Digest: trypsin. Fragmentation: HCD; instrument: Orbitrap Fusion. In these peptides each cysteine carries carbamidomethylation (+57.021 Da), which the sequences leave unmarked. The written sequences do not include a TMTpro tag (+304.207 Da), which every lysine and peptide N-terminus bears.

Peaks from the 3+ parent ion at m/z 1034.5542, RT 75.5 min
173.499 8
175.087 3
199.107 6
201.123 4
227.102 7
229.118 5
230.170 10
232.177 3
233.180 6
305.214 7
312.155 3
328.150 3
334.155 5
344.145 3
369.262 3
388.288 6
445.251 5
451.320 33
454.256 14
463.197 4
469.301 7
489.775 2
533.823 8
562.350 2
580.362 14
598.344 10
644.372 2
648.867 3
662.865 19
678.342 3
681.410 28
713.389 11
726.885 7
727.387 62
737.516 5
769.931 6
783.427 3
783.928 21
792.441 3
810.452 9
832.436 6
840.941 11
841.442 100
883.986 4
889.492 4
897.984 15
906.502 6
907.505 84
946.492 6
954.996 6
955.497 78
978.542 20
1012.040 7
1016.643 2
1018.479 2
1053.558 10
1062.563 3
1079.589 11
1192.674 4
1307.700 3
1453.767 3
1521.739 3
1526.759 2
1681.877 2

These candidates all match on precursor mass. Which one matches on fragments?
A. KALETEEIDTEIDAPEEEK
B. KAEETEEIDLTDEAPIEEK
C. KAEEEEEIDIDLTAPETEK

Final answer: C, KAEEEEEIDIDLTAPETEK. Looking at matched b and y ions, we get 4 for A, 10 for B and 26 for C.

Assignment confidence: 99%
Peaks accounted for:
b9++ 841.442
y5+ 907.505
b11++ 955.497
b7++ 727.387
y1+ 451.320
y3+ 681.410
b8++ 783.928
y6+ 978.542
b6++ 662.865
b10++ 897.984
y2+ 580.362
y5++ 454.256
y7+ 1079.589
b5++ 598.344
b13-H2O++ 1053.558
y4+ 810.452
b4++ 533.823
PE internal 227.102
cleaved tag 305.214
b12++ 1012.040
b3++ 469.301
b11-H2O++ 946.492
b9-H2O++ 832.436
PE-CO internal 199.107
b1+ 737.516
ID internal 229.118
y5-H2O++ 445.251
y5-H2O+ 889.492
ID-CO internal 201.123
y8+ 1192.674
DID internal 344.145
y4-H2O+ 792.441
y9+ 1307.700
b1++ 369.262
PET internal 328.150
b7+ 1453.767
b13++ 1062.563
y2-H2O+ 562.350
y6++ 489.775
b9+ 1681.877